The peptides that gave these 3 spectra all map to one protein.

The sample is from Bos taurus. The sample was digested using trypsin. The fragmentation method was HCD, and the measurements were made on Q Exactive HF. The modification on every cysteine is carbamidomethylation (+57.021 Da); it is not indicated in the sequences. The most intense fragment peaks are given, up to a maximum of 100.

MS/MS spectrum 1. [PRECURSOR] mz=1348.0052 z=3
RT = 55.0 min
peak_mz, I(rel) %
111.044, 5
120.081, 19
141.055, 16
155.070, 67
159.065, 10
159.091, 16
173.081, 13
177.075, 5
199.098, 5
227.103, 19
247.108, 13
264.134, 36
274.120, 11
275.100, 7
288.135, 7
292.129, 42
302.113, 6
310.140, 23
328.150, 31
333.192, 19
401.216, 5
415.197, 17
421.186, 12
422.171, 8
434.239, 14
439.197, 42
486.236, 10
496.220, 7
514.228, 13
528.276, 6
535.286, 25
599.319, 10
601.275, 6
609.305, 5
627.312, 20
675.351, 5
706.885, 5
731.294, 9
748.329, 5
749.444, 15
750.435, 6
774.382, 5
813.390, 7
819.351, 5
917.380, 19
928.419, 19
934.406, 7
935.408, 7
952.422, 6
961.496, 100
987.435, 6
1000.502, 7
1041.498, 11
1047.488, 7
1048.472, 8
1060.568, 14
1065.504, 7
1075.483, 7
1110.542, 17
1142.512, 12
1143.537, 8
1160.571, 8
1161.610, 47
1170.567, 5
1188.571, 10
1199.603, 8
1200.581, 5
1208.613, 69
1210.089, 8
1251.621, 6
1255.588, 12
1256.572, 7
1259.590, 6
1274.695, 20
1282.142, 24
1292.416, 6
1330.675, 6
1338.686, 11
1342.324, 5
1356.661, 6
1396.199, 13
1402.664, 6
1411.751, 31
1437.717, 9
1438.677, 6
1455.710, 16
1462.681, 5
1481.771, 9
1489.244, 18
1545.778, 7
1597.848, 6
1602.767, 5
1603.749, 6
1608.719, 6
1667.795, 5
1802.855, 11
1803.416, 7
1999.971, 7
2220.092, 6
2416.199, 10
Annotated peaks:
120.08 imm F
159.09 imm W
227.10 PE internal
264.13 a2
274.12 b2-18
275.10 b2-17
288.14 TW internal
292.13 b2
302.11 WD internal
310.14 PET-18 internal
328.15 PET internal
333.19 y2
401.22 TWL internal
415.20 LWD internal
421.19 b3-18
422.17 b3-17
434.24 y3
439.20 b3
514.23 PETW internal
535.29 y4
601.28 WLWD internal
627.31 PETWL internal
748.33 b6-18
813.39 PETWLW internal
934.41 b7-18
935.41 b7-17
952.42 b7
961.50 y8
1000.50 y18^2+
1047.49 b8-18
1048.47 b8-17
1060.57 y9
1065.50 b8
1110.54 y20^2+
1161.61 y10
1199.60 y22-18^2+
1208.61 y22^2+
1274.70 y11
1282.14 y23^2+
1338.69 y24^2+
1342.32 parent-17^3+
1396.20 y25^2+
1411.75 y12
1462.68 b11-17
1489.24 y26^2+
1545.78 y27^2+
1597.85 y14
1999.97 y18
2220.09 y20
2416.20 y22
ID: QYFPETWLWDLFPVGYSGEESVHITVPDTITTWK
Probability correct: 90%

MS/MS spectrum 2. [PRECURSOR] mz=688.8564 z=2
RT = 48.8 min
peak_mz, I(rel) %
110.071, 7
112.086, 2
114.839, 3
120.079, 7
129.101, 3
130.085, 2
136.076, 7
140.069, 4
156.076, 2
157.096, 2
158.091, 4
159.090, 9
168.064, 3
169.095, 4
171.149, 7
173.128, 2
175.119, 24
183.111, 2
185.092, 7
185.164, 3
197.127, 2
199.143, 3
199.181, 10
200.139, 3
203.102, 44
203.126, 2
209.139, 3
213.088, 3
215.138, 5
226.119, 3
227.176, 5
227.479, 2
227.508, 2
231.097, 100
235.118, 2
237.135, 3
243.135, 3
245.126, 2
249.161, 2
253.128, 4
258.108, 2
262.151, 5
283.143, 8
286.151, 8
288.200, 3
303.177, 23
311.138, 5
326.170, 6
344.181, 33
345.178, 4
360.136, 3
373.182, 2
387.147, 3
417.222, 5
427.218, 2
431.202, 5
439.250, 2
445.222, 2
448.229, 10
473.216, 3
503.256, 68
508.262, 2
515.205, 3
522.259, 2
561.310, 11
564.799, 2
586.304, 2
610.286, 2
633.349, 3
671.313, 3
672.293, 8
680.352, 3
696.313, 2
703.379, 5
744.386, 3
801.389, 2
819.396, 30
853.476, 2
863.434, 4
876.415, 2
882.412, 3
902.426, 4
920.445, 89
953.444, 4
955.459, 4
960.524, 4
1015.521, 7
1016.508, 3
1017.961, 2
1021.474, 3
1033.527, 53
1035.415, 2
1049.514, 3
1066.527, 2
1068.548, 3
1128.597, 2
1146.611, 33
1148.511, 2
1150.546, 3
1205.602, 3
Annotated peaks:
112.09 imm R-17
158.09 y1-17
159.09 imm W
175.12 y1
197.13 LT-18 internal
199.18 LL-28 internal
203.10 a2
213.09 b2-18
215.14 LT internal
227.18 LL internal
231.10 b2
243.14 EL internal
245.13 y2-17
262.15 y2
326.17 b3-18
344.18 b3
431.20 y3-17
439.25 b4-18
448.23 y3
508.26 y8-18^2+
561.31 y4
564.80 y9-18^2+
801.39 y6-18
819.40 y6
902.43 y7-18
920.45 y7
1015.52 y8-18
1016.51 y8-17
1033.53 y8
1128.60 y9-18
1146.61 y9
ID: TELLTEEIWSR
Probability correct: 99%

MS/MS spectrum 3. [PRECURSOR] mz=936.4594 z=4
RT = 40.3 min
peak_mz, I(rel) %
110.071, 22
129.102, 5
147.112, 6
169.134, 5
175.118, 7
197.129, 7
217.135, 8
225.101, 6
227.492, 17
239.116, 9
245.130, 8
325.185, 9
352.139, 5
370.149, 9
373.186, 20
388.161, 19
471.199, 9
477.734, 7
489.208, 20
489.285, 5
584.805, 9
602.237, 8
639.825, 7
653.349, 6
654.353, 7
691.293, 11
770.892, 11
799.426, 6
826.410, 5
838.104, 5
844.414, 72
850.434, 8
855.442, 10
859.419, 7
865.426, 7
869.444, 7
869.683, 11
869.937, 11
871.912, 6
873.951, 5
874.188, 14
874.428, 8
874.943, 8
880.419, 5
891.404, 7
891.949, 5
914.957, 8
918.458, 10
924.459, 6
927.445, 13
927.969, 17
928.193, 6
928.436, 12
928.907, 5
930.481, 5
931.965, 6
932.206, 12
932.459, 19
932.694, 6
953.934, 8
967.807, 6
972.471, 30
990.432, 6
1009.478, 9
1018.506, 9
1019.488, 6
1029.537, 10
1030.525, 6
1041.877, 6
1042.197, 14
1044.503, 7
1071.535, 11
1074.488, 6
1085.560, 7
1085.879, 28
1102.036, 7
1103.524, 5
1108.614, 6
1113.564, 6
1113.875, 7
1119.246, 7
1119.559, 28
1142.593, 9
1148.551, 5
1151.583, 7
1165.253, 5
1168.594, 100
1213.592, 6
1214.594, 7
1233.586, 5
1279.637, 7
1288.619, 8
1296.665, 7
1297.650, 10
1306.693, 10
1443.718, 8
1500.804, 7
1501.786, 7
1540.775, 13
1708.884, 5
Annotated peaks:
110.07 imm H
169.13 PV-28 internal
175.12 y1
197.13 PV internal
217.14 PF-28 internal
225.10 SH internal
239.12 HT internal
245.13 PF internal
325.19 QPV internal
370.15 b3-18
373.19 PFQ internal
388.16 b3
471.20 b4-18
477.73 y8-18^2+
489.21 b4
489.29 y4
584.81 y10^2+
602.24 b5-18
639.83 y11-18^2+
691.29 b6
770.89 y13^2+
826.41 y7-18
844.41 y7
918.46 y24^3+
924.46 b25^3+
931.97 parent-18^4+
932.21 parent-17^4+
932.46 parent-17^4+ isotope
953.93 b17^2+
972.47 y8
990.43 b9
1009.48 b18-17^2+
1041.88 y28^3+
1071.54 y9
1085.56 y29^3+
1102.04 b20^2+
1151.58 y10-17
1168.59 y10
1279.64 y11-17
1296.67 y11
1443.72 y12
1540.78 y13
1708.88 y15
ID: YSHTMAEAVNEARPMAFKPAPFQPVQPEESQVR
Probability correct: 99%

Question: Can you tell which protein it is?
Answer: Alpha-2-macroglobulin like 1 (A2ML1, F1MB32).

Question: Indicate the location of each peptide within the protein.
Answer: YSHTMAEAVNEARPMAFKPAPFQPVQPEESQVR (702-734), QYFPETWLWDLFPVGYSGEESVHITVPDTITTWK (735-768), TELLTEEIWSR (995-1005).

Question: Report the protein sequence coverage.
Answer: Coverage by residue: 78 of 1458 (5%).